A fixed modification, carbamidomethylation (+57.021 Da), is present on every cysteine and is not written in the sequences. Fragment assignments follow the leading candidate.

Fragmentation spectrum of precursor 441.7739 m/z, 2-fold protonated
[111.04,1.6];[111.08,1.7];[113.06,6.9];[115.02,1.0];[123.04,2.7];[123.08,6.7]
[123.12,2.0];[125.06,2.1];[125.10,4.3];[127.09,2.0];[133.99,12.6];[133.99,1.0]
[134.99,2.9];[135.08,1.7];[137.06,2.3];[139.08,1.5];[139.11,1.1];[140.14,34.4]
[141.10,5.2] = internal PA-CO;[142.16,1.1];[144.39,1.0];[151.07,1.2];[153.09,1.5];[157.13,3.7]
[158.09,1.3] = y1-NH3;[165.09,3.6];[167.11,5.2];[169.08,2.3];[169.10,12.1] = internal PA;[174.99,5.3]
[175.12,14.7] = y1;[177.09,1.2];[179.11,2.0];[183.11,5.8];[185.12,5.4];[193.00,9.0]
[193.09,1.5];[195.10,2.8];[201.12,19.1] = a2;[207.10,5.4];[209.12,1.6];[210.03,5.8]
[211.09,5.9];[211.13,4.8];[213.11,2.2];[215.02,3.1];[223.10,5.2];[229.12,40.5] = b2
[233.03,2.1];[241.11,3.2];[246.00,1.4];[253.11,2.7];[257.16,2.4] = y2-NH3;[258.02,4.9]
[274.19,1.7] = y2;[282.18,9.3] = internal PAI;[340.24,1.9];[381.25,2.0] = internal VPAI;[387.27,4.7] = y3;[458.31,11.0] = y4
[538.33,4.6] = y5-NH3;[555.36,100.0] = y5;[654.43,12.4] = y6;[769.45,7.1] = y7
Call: LDVPAIVR (prob. 99%)
Chemical formula: C40H71N11O11
Calculated mass: 881.5335 Da
Error: -0.2 ppm
Bond coverage: 7 of 7
Taxon: Synechococcus elongatus
Measured neutral mass: 881.533 Da
Stretches of unproven order: none

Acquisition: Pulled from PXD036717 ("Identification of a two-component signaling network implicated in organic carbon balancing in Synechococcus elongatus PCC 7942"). The material is from Synechococcus elongatus PCC 7942 = FACHB-805. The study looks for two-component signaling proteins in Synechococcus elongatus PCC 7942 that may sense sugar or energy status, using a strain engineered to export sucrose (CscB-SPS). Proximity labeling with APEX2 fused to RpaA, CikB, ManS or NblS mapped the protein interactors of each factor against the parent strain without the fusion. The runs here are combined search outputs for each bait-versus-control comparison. Experimental condition: strain: PCC 7942; material: cells; genotype: sucrose export strain (CscB-SPS); extract: streptavidin-enriched biotinylated proteins; comparison: ManS-APEX2 bait versus parent strain without fusion. Enzymatic digestion was performed using trypsin. What were the spectra measured on? Q Exactive. Processing: isotope clusters collapsed and converted to charge 1; other peaks left as measured.